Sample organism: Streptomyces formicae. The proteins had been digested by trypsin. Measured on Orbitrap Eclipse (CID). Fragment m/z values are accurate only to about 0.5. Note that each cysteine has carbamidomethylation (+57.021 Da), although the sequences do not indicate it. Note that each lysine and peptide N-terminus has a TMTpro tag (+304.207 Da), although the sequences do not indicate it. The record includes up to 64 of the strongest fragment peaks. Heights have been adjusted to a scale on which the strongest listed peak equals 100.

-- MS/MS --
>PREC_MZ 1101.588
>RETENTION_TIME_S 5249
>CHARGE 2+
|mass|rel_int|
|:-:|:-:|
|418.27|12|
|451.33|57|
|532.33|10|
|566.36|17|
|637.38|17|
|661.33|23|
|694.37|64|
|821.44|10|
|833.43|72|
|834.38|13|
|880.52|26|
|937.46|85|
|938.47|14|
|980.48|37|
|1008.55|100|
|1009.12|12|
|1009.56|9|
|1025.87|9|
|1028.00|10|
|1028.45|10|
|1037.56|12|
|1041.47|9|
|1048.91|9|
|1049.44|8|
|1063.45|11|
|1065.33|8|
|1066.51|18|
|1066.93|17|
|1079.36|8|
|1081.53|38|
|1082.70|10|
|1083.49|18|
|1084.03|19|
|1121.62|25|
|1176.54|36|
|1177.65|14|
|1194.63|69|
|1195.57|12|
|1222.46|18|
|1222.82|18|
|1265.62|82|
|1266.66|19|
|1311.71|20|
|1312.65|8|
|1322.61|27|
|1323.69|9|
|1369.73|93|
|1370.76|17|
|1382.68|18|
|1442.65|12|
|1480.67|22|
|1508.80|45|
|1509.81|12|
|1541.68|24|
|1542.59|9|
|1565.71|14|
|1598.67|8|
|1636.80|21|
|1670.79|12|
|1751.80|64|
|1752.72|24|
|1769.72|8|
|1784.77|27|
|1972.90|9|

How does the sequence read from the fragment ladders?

For precursor m/z 1101.588 and charge 2+: neutral mass 2201.161 Da.

Stepping through the y ions from the C-terminus, beginning from water plus a proton (19.018):
y1 451.33: +432.31 = K(+304.21)
y2 566.36: +115.03 = D
y3 637.38: +71.02 = A
y4 694.37: +56.99 = G
y5 880.52: +186.15 = W
y6 937.46: +56.94 = G
y7 1008.55: +71.09 = A
y8 1121.62: +113.07 = L/I
y10 1369.73: +248.11 = possibly F + T, or M(+15.99) + T (order not shown)
y12 1541.68: +171.95 = possibly A + T, or D + G (order not shown)
y13 1670.79: +129.11 = E
y14 1784.77: +113.98 = N
Gap from the last y ion to MH+: 417.40 = L/I with the terminal +304.21

The b ions, taken from the N-terminus, build up from a proton (1.007):
b1 418.27: +417.26 = L/I with the terminal +304.21
b2 532.33: +114.06 = N
b3 661.33: +129.00 = E
b5 833.43: +172.10 = possibly A + T, or D + G (order not shown)
b6 980.48: +147.05 = F
b7 1081.53: +101.05 = T
b8 1194.63: +113.10 = L/I
b9 1265.62: +70.99 = A
b10 1322.61: +56.99 = G
b11 1508.80: +186.19 = W
b12 1565.71: +56.91 = G
b13 1636.80: +71.09 = A
b14 1751.80: +115.00 = D
End of the b ladder to MH+ - H2O: 432.36 = K(+304.21)

What the steps support is LNE<172.10>FTLAGWGADK; they leave the rest open. L is written for L/I.

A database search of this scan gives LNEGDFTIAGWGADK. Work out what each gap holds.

Gap 172.10 -> GD (172.048)
The whole peptide comes to 2201.161 Da, against 2201.161 measured.

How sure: high, 99%
Matched peaks:
y1	451.33
y2	566.36
y3	637.38
y4	694.37
y5	880.52
y6	937.46
y7	1008.55
y8	1121.62
y10	1369.73
y12	1541.68
y13	1670.79
y14	1784.77
b1	418.27
b2	532.33
b3	661.33
b5	833.43
b6	980.48
b7	1081.53
b8	1194.63
b9	1265.62
b10	1322.61
b11	1508.80
b12	1565.71
b13	1636.80
b14	1751.80
b7-H2O	1063.45
b8-H2O	1176.54
b5 isotope	834.38
y6 isotope	938.47
b7 isotope	1082.70
b8-H2O isotope	1177.65
b8 isotope	1195.57
b9 isotope	1266.66
b10 isotope	1323.69
y10 isotope	1370.76
b11 isotope	1509.81
y12 isotope	1542.59
b14 isotope	1752.72